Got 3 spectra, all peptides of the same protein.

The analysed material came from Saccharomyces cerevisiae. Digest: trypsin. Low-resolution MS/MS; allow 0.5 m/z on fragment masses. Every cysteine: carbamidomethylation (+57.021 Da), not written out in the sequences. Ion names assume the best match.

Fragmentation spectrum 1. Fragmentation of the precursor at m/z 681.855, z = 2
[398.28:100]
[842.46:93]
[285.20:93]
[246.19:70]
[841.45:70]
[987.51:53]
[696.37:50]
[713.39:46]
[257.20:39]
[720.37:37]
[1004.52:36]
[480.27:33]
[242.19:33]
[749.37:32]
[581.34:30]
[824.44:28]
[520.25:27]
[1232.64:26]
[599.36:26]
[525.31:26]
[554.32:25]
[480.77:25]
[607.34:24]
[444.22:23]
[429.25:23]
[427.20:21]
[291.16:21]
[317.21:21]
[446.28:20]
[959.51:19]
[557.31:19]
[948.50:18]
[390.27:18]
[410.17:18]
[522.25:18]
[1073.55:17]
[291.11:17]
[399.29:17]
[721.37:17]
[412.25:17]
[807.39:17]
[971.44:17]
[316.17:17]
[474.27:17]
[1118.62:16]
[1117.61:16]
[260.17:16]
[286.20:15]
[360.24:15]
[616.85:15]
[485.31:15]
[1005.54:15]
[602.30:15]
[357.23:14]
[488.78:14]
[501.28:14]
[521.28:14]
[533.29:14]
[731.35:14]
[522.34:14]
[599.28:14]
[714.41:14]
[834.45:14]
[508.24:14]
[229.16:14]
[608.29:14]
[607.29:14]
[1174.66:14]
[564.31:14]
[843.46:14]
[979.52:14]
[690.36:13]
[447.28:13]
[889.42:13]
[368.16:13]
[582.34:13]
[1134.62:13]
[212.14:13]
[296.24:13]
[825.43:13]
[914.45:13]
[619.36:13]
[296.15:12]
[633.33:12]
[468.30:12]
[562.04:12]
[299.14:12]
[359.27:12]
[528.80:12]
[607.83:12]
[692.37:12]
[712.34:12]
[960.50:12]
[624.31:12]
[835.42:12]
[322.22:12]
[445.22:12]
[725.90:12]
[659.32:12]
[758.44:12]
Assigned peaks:
mz,ion
229.16,y2-NH3
246.19,y2
257.20,a3
285.20,b3
359.27,y3
398.28,b4
399.29,b4 M+1
468.30,b5-NH3
485.31,b5
522.25,y4
581.34,b6-H2O
599.36,b6
633.33,y5-NH3
696.37,b7-NH3
713.39,b7
714.41,b7 M+1
824.44,b8-NH3
825.43,b8-NH3 M+1
841.45,b8
948.50,y8-NH3
987.51,b9-NH3
1004.52,b9
1005.54,b9 M+1
1117.61,b10
1174.66,y10-NH3
Matches:
- NGLLSNNQYINL, 99%

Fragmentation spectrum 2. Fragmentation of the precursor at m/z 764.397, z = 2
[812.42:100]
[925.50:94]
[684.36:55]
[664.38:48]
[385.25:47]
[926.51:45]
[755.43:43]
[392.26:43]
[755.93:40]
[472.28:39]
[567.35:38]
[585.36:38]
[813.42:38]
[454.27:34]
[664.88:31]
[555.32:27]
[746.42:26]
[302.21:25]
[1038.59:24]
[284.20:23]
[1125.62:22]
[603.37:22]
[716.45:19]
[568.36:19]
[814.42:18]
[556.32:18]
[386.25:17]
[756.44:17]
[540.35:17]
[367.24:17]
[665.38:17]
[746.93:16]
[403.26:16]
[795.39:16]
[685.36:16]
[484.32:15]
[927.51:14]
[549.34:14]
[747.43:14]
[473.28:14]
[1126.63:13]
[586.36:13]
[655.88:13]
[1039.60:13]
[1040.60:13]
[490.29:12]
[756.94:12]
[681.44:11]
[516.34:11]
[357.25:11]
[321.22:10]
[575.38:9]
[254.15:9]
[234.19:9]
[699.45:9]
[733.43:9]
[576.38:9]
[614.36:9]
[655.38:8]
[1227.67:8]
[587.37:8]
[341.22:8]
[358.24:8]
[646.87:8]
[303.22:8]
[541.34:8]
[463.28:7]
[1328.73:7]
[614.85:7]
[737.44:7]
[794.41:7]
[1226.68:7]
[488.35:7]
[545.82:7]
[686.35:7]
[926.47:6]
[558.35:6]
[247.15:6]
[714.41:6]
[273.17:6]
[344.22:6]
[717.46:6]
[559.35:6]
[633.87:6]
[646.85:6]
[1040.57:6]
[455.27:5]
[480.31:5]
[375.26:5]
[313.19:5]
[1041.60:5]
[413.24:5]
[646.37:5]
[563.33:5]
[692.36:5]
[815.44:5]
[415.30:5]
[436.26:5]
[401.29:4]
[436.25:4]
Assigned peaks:
mz,ion
234.19,y2
284.20,b3-H2O
302.21,b3
321.22,y3
385.25,b4-H2O
386.25,b4-H2O M+1
392.26,y4
403.26,b4
463.28,y8++
472.28,b5-H2O
473.28,b5-H2O M+1
490.29,b5
555.32,y5
563.33,y10++
575.38,a6
585.36,b6-H2O
586.36,b6-H2O M+1
603.37,b6
664.38,y12++
684.36,y6
685.36,y6 M+1
716.45,b7
717.46,b7 M+1
755.43,prec-H2O++
794.41,y7-H2O
795.39,y7-NH3
812.42,y7
813.42,y7 M+1
925.50,y8
926.47,y8 M+1
1038.59,y9
1039.60,y9 M+1
1125.62,y10
1126.63,y10 M+1
1226.68,y11
Matches:
- SLTTSLIQEYASSK, 99%

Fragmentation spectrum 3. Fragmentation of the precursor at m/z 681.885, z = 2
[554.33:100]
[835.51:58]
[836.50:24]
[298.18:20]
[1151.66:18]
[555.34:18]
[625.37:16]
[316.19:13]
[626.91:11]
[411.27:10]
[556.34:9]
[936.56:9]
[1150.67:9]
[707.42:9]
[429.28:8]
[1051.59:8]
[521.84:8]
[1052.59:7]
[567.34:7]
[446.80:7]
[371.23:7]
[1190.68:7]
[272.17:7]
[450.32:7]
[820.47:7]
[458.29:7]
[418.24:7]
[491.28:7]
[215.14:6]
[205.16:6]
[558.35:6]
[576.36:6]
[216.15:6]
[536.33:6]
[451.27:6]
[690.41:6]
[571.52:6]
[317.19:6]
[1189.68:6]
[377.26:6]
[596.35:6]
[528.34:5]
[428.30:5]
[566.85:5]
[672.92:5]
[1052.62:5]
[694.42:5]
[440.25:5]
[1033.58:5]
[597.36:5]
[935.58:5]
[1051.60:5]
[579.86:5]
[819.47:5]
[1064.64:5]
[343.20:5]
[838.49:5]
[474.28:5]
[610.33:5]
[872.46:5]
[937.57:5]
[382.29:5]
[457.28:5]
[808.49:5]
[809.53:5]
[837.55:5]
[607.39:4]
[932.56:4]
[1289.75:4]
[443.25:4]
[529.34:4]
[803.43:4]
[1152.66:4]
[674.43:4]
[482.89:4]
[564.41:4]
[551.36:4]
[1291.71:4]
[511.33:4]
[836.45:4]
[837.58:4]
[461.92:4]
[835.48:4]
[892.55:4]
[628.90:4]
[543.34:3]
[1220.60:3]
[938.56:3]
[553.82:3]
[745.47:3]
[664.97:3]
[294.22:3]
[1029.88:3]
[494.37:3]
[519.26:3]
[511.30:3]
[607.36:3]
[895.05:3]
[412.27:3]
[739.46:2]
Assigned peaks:
mz,ion
440.25,y3-NH3
457.28,y3
528.34,b5
536.33,y4-H2O
554.33,y4
555.34,y4 M+1
625.37,y5 or b6
809.53,b8
835.51,y7
836.45,y7 M+1
936.56,y8
937.57,y8 M+1
1033.58,y9-H2O
1150.67,y10
Matches:
- VLVDTPLAPYFK, 99%

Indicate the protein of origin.
V-type proton ATPase subunit d (VMA6, P32366).

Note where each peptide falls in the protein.
NGLLSNNQYINL (22-33), SLTTSLIQEYASSK (62-75), VLVDTPLAPYFK (152-163).

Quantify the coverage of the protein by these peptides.
The coverage comes to 38 of 345 residues, or 11%.